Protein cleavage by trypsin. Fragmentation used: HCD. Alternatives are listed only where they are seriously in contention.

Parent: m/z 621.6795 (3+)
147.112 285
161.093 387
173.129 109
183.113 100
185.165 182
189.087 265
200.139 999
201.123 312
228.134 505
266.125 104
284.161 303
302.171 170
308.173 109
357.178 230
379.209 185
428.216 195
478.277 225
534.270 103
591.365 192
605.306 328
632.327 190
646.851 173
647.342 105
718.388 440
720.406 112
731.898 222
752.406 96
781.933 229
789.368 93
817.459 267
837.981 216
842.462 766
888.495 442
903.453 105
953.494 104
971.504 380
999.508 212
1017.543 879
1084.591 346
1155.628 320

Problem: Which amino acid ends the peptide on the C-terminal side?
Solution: Residue: lysine (K).

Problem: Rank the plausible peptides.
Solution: TSIVLGHAIEPLDQLEK
Probability correct: 0.99
Close rivals: -

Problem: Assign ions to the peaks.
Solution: 147.112 [y1 +K], 632.327 [y5], 842.462 [y7 +PL], 971.504 [y8 +E], 1084.591 [y9 +I], 1155.628 [y10 +A], 646.851 [y11++ +H], 731.898 [y13++ +LG], 837.981 [y15++ +IV], 189.087 [b2 +TS], 302.171 [b3 +I], 953.494 [y8-H2O], 284.161 [b3-H2O], 161.093 [a2], 266.125 [int. GHA], 308.173 [int. LGH], 357.178 [int. LDQ], 379.209 [int. LGHA]

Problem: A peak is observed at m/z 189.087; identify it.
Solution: m/z 189.087 is assigned as b2, that is, the first 2 residues (TS), charge 1+.

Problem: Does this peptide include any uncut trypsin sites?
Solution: No, none.

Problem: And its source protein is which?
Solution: Solute-binding protein family 3/N-terminal domain-containing protein (Bd0689, Q6MPZ9, Bdellovibrio bacteriovorus), residues 148 to 164.

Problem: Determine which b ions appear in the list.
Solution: b2 and b3.